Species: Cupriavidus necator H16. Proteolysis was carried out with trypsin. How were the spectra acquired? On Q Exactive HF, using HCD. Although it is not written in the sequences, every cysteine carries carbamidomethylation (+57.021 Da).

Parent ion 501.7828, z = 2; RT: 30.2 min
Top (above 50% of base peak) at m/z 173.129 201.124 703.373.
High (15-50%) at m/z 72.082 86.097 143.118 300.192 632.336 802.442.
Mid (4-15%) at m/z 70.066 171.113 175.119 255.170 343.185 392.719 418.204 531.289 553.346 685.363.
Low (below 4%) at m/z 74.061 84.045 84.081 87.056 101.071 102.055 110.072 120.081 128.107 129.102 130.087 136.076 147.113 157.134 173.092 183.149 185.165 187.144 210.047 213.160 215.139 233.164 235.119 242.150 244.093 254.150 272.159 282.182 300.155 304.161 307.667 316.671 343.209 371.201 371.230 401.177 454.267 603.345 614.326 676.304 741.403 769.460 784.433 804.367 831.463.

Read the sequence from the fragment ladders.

The precursor m/z of 501.7828 at charge 2+ translates to a neutral mass of 1001.551 Da.

y series | from C-terminus | start H2O + H+ (19.018):
y1 175.119: +156.101 = R
y2 304.161: +129.042 = E
y3 418.204: +114.043 = N
y4 531.289: +113.085 = L/I
y5 632.336: +101.047 = T
y6 703.373: +71.037 = A
y7 802.442: +99.069 = V
From the last y ion up to MH+: 200.12 = maybe L/I + S, or T + V; order not shown

b series (read from the N-terminus; start 1.007, a proton):
b2 201.124: +200.117 = maybe L/I + S, or T + V; order not shown
b3 300.192: +99.068 = V
b4 371.230: +71.038 = A

Reading, N- to C-terminus: {200.117}VATLNER (unresolved stretches are given as masses). Read L as L or I.

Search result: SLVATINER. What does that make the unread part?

200.117: SL, 200.116 by calculation
Calculated mass 1001.551 Da; observed 1001.551 Da.

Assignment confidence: 0.99
Fragment ions:
ion	m/z
immonium V	72.08
immonium T	74.06
immonium E-H2O	84.05
immonium L/I	86.10
immonium N	87.06
immonium E	102.06
internal-VA-CO	143.12
internal-VA	171.11
internal-AT	173.09
a2	173.13
y1	175.12
internal-LV-CO	185.17
internal-TI-CO	187.14
b2	201.12
internal-LV	213.16
internal-TI	215.14
internal-NE	244.09
internal-VAT-H2O	254.15
internal-VAT	272.16
b3-H2O	282.18
b3	300.19
y2	304.16
y5-H2O++	307.67
y5++	316.67
y6-H2O++	343.19
b4	371.23
y7-H2O++	392.72
y3-NH3	401.18
y3	418.20
b5-H2O	454.27
y4	531.29
y5-H2O	614.33
y5	632.34
y6-H2O	685.36
y6	703.37
y7-H2O	784.43
y7	802.44